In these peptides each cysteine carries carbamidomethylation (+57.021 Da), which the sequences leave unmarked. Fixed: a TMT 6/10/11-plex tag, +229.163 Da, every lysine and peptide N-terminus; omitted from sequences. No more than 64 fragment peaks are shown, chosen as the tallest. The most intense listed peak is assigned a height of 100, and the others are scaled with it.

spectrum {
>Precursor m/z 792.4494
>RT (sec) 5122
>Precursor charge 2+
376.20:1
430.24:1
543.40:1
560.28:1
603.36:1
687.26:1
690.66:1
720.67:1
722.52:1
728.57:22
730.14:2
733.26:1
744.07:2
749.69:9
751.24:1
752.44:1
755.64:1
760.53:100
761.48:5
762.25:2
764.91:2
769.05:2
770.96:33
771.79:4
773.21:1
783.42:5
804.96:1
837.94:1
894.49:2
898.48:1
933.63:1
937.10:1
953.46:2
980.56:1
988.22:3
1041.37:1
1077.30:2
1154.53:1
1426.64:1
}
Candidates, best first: {"TVLM[Oxidation]ATAQM[Oxidation]K": 0.90}
PTMs: oxidation on M4 and oxidation on M9
Formula: C62[13C]8H124N14[15N]2O20S2
Calculated mass: 1582.8828 Da
Matched intensity: 3%
Backbone bonds with an ion: 1 of 9
Observed mass: 1582.884 Da
Order taken from the database: T1-M9
Peak assignments: 376.20: y1 | 783.42: precursor-H2O²⁺

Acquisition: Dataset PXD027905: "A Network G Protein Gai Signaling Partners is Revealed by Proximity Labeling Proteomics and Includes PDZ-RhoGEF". The sample material stems from Homo sapiens. The protein sample was treated with trypsin for digestion. Fragmentation was carried out by CID, with Orbitrap Fusion as the instrument. Fragment tolerance: 0.5 m/z.